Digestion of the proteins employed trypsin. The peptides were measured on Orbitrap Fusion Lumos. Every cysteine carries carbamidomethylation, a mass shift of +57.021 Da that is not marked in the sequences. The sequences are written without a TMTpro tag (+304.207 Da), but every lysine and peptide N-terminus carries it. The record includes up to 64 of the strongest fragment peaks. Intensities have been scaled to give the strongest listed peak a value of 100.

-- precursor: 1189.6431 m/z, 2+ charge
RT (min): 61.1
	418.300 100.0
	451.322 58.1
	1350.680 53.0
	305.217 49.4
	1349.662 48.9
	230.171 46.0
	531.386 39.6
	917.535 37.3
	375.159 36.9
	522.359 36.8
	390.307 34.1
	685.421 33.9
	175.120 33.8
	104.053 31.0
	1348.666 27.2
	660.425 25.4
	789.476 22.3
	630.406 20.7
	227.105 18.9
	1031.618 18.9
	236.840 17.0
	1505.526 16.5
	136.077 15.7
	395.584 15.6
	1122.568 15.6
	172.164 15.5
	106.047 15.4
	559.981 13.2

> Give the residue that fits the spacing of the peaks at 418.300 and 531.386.
Between the peaks lies a gap of 113.086, matching leucine or isoleucine (L/I), for which the residue mass is 113.084.

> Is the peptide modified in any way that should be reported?
No, nothing to report.

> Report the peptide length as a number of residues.
Length: 18 residues.

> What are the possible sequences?
LLEEQLPEMMTELLASAR
Match probability: 99%

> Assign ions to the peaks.
104.053 (immonium M) | 175.120 (y1) | 227.105 (int PE) | 305.217 (whole tag) | 390.307 (a1) | 418.300 (b1) | 531.386 (b2) | 630.406 (y6) | 660.425 (b3) | 789.476 (b4) | 917.535 (b5) | 1122.568 (y10) | 1348.666 (y12)